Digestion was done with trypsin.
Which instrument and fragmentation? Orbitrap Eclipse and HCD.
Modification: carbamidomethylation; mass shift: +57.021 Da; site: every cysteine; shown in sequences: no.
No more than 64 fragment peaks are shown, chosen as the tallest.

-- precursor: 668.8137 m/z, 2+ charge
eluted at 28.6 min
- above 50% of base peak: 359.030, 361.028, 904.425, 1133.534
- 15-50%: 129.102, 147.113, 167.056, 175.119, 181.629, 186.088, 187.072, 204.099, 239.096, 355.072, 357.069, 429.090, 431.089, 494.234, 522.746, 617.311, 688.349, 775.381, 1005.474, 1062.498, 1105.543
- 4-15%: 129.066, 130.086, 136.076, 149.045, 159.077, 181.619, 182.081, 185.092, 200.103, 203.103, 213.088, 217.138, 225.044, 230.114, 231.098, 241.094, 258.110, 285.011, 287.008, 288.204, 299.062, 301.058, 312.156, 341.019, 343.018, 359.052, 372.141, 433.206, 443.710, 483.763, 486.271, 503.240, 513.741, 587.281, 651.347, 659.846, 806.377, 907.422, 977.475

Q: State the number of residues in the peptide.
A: A total of 13 residues.

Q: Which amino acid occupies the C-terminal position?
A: It is glycine (G).

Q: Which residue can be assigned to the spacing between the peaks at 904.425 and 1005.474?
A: Subtraction gives 101.049, which matches the residue mass of threonine (T) (101.048).

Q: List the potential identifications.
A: RLSEMASETGAQG
Confidence: very strong, 99%
Could also be: none

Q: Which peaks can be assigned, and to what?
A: y2 204.099, y5 433.206, b4 486.271, b5 617.311, b6 688.349, b7 775.381, b8 904.425, b9 1005.474, b9^2+ 503.240, b10 1062.498, b11 1133.534, y2-H2O 186.088, y2-NH3 187.072, y3-NH3 258.110, b8-H2O^2+ 443.710, b9-H2O^2+ 494.234, b10-H2O^2+ 522.746, a9 977.475, a11 1105.543, TGA internal 230.114

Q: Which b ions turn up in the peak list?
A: b4, b5, b6, b7, b8, b9, b10 and b11.

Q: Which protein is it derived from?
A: [F-actin]-monooxygenase MICAL1 (Mical1, A0A9J7JDS3), residues 1042 to 1054; it is shared, with other genes numbering 1.

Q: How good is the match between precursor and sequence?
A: The calculated m/z equals 668.8117; accordingly, the error equals +3.0 ppm.